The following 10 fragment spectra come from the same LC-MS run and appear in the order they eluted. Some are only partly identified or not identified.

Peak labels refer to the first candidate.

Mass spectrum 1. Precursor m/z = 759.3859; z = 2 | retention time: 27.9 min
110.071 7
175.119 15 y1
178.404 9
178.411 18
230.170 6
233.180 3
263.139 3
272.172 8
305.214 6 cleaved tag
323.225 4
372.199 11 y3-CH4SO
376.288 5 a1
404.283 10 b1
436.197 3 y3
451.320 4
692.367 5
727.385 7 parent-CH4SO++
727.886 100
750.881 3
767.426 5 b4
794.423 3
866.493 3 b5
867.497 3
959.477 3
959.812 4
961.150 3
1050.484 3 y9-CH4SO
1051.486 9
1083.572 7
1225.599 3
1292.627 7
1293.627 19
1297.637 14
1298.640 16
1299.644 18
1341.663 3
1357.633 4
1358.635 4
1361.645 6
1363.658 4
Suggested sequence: (+304.21)-VFSEVTDNM(+15.99)R
P(correct): 0.65

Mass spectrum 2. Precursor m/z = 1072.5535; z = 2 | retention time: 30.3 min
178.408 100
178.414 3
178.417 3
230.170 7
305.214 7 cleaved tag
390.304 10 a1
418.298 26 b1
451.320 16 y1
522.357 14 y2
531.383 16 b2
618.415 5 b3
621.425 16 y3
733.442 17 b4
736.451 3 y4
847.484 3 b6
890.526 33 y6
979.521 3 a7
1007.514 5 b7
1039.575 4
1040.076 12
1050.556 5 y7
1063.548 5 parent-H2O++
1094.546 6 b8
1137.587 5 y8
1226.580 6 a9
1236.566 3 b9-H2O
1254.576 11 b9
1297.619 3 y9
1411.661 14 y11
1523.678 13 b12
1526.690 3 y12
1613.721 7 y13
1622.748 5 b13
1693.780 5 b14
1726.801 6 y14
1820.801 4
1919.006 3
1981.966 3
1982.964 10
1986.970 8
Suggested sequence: (+304.21)-IISDGGC(+57.02)SC(+57.02)PGDVAK(+304.21)
P(correct): 0.99
Monoisotopic mass: 2143.0899 Da
Intensity explained: 64%
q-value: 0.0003
Termini: one end was not made by the enzyme

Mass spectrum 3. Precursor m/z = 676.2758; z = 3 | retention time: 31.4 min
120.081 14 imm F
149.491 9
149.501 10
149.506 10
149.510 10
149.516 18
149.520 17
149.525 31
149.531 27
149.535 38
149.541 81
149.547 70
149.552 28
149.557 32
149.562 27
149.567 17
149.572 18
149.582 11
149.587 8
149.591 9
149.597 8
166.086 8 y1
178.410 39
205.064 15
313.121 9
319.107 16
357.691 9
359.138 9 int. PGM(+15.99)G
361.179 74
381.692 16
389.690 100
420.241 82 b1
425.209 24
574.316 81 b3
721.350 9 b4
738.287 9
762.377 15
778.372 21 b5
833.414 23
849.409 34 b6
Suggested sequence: (+304.21)-DPGM(+15.99)GAM(+31.99)GGMGGGMGGGMF
P(correct): 0.15
Next best: (+304.21)-DPGM(+15.99)GAMGGMGGGMGGGM(+31.99)F, 0.10; (+304.21)-DPGM(+15.99)GAMGGMGGGM(+31.99)GGGMF, 0.05; (+304.21)-DPGM(+15.99)GAMGGM(+31.99)GGGMGGGMF, 0.05

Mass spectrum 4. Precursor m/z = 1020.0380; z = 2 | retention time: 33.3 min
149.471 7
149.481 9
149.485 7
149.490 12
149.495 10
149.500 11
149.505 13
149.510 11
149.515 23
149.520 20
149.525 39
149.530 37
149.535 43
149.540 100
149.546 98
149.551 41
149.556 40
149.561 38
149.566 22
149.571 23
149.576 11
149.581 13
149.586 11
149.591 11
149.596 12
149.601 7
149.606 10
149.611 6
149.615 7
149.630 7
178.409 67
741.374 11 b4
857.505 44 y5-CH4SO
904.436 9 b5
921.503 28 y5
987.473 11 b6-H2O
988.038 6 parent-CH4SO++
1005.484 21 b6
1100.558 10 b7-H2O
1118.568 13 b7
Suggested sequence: (+304.21)-SAYDYTIPPM(+15.99)EK(+304.21)
P(correct): 0.65

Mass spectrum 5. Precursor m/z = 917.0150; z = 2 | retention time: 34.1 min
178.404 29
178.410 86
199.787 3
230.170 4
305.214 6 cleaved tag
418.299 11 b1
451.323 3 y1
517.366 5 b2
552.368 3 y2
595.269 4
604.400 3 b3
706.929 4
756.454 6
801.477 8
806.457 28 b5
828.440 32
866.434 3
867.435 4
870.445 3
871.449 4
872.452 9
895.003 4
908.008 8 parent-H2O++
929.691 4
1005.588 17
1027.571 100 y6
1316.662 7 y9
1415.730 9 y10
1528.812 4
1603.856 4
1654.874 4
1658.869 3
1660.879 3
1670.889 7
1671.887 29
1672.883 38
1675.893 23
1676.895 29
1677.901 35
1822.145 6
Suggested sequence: (+304.21)-LVSSDPEINTK(+304.21) plus a sodium ion in place of a proton (+21.982 Da), site not determined
P(correct): 0.90

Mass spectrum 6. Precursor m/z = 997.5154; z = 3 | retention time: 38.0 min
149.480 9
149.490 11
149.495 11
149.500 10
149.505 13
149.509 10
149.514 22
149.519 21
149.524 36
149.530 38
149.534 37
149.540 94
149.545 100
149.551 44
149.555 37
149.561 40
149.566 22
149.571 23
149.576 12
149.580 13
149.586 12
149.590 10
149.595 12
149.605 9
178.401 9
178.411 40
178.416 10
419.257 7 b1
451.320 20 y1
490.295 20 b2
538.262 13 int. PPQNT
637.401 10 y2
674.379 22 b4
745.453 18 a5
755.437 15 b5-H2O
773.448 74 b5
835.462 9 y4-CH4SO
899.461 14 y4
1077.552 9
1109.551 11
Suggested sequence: (+304.21)-NAPSVPPQNTPQEAQQVDM(+15.99)WK(+304.21) isolated at M+1
P(correct): 0.80

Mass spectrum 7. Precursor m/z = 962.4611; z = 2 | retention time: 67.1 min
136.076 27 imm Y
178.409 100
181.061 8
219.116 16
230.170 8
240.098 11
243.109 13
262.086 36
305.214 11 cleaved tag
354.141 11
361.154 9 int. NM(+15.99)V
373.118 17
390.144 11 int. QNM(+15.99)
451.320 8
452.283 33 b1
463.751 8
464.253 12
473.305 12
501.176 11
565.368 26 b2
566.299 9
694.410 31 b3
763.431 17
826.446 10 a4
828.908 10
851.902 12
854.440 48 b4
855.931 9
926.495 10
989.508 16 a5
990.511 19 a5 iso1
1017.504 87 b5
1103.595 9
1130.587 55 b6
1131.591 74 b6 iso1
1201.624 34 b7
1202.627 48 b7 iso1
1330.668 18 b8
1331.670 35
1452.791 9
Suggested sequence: (+304.21)-FIEC(+57.02)YIAEQNM(+15.99)VS
P(correct): 0.99
Monoisotopic mass: 1922.9079 Da
Intensity explained: 59%
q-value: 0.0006
Termini: one end was not made by the enzyme

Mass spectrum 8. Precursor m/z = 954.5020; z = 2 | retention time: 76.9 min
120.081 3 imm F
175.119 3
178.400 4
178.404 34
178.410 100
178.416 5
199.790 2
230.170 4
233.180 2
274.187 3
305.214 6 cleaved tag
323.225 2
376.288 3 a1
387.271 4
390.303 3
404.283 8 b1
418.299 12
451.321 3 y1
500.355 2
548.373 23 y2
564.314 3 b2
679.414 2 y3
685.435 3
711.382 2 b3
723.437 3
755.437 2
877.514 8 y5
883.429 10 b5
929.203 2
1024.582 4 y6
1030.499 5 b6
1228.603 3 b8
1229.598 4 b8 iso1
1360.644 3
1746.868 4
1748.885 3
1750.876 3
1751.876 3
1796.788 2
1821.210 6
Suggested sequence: (+304.21)-VC(+57.02)FGDFPTMPK(+304.21) isolated at M+1
P(correct): 0.90
Monoisotopic mass: 1905.9978 Da
Intensity explained: 29%
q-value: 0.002

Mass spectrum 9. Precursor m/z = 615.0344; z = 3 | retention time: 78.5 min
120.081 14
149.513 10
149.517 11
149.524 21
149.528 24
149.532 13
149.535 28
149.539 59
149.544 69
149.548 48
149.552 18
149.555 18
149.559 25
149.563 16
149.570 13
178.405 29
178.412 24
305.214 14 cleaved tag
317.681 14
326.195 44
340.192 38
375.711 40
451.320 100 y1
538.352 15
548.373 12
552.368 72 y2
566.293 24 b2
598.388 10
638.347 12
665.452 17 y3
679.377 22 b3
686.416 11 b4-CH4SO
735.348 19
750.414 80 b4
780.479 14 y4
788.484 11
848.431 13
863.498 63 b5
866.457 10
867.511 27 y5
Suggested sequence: (+304.21)-M(+15.99)NIALLSDLTK(+304.21)
P(correct): 0.99
Monoisotopic mass: 1842.0782 Da
Intensity explained: 39%
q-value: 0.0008
Termini: one end was not made by the enzyme

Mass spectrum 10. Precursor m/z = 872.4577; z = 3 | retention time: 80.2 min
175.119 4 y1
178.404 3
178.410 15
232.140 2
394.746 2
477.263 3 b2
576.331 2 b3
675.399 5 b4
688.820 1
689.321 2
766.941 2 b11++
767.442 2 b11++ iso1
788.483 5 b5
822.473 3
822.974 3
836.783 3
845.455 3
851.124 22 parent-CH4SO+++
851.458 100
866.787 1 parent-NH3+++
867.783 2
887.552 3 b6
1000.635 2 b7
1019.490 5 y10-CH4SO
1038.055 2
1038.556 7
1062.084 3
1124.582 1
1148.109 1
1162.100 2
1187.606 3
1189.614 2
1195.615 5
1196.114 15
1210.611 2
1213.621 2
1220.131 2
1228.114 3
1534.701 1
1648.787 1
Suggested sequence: (+304.21)-GDVVIVLTGW(+31.99)RPGSGFTNTM(+15.99)R
P(correct): 0.30
Next best: (+304.21)-GDVVIVLTGW(+31.99)RP(+15.99)GSGFTNTMR, 0.05

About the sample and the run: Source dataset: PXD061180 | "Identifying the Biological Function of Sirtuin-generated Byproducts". The biological material was derived from Homo sapiens. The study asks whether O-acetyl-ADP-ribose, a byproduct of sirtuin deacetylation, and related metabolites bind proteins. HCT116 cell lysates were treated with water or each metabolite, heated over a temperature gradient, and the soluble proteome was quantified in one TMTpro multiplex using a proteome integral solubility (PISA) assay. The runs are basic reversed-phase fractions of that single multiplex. Cleaved with trypsin. Spectra were recorded on Orbitrap Fusion Lumos using HCD fragmentation.